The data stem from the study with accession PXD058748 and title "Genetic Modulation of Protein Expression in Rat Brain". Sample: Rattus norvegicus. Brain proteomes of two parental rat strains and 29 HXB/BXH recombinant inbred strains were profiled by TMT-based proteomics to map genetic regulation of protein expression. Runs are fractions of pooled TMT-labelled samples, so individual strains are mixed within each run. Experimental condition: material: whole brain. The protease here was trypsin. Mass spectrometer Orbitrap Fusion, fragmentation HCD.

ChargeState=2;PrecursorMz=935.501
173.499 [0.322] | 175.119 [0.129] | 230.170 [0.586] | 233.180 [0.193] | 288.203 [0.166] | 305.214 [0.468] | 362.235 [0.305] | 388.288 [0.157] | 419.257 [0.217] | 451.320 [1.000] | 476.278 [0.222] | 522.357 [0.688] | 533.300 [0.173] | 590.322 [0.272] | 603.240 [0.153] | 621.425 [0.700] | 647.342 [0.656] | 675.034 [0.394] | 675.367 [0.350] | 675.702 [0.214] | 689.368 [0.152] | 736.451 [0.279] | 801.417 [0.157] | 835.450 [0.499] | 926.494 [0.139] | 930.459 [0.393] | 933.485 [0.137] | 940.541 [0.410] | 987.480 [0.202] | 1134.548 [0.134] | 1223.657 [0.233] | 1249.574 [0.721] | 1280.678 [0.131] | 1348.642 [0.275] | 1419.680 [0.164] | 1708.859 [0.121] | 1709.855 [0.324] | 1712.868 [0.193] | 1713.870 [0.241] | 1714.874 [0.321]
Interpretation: [TMTpro]-GGGGGGPGEGFDVAK[TMTpro] (0.99)
Mods: a TMTpro tag on the N-terminus and a TMTpro tag on K15; Theoretical neutral mass: 1868.9878 Da; Matched intensity: 64%; Bond coverage: 13 of 14; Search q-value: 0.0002; Order not shown by the fragments: P7-G8
Fragment matches: 451.320 y1 +K[TMTpro] | 522.357 y2 +A | 621.425 y3 +V | 736.451 y4 +D | 940.541 y6 +GF | 1223.657 y9 +PGE | 1280.678 y10 +G | 362.235 b1 +[TMTpro]-G | 419.257 b2 +G | 476.278 b3 +G | 533.300 b4 +G | 590.322 b5 +G | 647.342 b6 +G | 801.417 b8 +PG | 930.459 b9 +E | 987.480 b10 +G | 1134.548 b11 +F | 1249.574 b12 +D | 1348.642 b13 +V | 1419.680 b14 +A | 926.494 p-H2O^2+ | 603.240 PGEGFD internal | 305.214 whole tag